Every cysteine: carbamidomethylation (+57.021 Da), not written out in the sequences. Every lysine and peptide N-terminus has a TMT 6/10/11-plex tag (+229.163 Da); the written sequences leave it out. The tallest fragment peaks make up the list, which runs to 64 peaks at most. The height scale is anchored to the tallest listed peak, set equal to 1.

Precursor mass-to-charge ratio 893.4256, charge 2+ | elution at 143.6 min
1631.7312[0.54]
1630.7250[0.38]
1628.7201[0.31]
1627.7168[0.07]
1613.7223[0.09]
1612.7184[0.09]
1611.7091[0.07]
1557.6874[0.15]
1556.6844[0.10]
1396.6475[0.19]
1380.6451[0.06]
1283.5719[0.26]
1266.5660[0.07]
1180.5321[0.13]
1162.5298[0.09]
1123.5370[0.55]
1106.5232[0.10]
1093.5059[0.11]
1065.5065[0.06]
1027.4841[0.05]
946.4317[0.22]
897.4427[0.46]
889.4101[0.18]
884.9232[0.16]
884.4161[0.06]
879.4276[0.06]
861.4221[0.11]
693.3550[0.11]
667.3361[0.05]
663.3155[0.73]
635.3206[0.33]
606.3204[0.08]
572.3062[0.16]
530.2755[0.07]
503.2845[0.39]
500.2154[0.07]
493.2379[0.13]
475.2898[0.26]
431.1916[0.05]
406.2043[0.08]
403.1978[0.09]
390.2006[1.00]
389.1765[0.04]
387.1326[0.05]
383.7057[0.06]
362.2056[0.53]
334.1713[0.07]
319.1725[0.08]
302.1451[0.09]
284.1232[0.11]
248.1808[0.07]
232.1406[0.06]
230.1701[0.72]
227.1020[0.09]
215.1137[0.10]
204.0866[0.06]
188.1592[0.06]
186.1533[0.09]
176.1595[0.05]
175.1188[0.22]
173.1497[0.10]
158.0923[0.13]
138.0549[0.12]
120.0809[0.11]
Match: CLCPEGFSLSSSGR, high, 99%
Molecular formula: C71[13C]4H121N20[15N]O25S2
Share of listed intensity explained: 70%
Cleavages seen: 12 of 13
From protein: Fibrillin-1 (FBN1, P35555)
Order not shown by the fragments: P4-E5
Marked peaks:
175.1188,y1 +R
232.1406,y2 +G
319.1725,y3 +S
406.2043,y4 +S
493.2379,y5 +S
606.3204,y6 +L
693.3550,y7 +S
897.4427,y9 +GF
1123.5370,y11 +PE
1283.5719,y12 +C
1396.6475,y13 +L
390.2006,b1 +C
503.2845,b2 +L
663.3155,b3 +C
889.4101,b5 +PE
946.4317,b6 +G
1093.5059,b7 +F
1180.5321,b8 +S
1380.6451,b10 +LS
158.0923,y1-NH3
215.1137,y2-NH3
302.1451,y3-NH3
389.1765,y4-NH3
879.4276,y9-H2O
1162.5298,b8-H2O
362.2056,a1
475.2898,a2
635.3206,a3
1065.5065,a7
884.4161,prec-H2O^2
227.1020,internal PE
284.1232,internal PEG
387.1326,internal CPE
431.1916,internal PEGF
500.2154,internal LCPE
120.0809,imm(F)
230.1701,intact tag

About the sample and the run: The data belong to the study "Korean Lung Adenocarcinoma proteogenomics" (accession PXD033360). Sample origin: Homo sapiens. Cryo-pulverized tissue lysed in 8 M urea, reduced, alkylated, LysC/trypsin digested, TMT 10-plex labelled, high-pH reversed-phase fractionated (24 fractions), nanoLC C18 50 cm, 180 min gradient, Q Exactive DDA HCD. Conditions of this sample: material: lung tissue; clinical group: never-smoker lung adenocarcinoma without EGFR or ALK alteration; extract: tryptic peptides, high-pH reversed-phase fraction, global proteome; fraction: 23. Digested with trypsin. The instrument in this experiment was Q Exactive; ions were fragmented by HCD.